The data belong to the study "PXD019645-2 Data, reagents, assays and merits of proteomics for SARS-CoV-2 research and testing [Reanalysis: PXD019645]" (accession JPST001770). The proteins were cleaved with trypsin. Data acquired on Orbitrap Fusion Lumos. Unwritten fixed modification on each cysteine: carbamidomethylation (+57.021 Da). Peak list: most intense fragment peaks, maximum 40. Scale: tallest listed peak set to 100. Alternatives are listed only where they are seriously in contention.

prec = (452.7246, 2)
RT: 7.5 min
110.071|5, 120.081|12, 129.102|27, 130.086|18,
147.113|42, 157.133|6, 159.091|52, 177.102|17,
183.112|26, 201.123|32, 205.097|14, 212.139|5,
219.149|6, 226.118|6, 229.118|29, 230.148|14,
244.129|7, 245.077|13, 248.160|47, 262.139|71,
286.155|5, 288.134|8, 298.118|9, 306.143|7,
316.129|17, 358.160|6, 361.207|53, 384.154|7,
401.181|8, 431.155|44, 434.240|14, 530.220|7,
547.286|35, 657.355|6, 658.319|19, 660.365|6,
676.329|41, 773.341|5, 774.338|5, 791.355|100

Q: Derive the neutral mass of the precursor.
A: 903.435 Da, found by subtracting 1.00728 from the m/z and multiplying the difference by 2.

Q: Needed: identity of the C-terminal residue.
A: Lysine, K.

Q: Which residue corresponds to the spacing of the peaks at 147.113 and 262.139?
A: Delta = 115.026; match: aspartate (D) (residue mass 115.027).

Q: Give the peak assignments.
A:
y1: 147.113
y2: 262.139
y3: 361.207
y4: 547.286
y5: 676.329
y6: 791.355
b2: 229.118
b3: 358.160
y1-18: 129.102
y1-17: 130.086
y2-18: 244.129
y5-18: 658.319
y6-18: 773.341
a2: 201.123
int(DE): 245.077
int(WV): 286.155
int(EW-28): 288.134
int(EW-18): 298.118
int(EW): 316.129
int(WVD): 401.181
int(DEW): 431.155
int(DEWV): 530.220
Imm-W: 159.091

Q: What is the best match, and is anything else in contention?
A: LDEWVDK (secure, 99%)

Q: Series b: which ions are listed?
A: b2 and b3.

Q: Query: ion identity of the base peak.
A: m/z 791.355: y6, the last 6 residues (DEWVDK), charge 1+.

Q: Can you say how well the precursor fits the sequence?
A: The error is +0.9 ppm, given a calculated m/z of 452.7242.

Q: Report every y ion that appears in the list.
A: y1, y2, y3, y4, y5 and y6.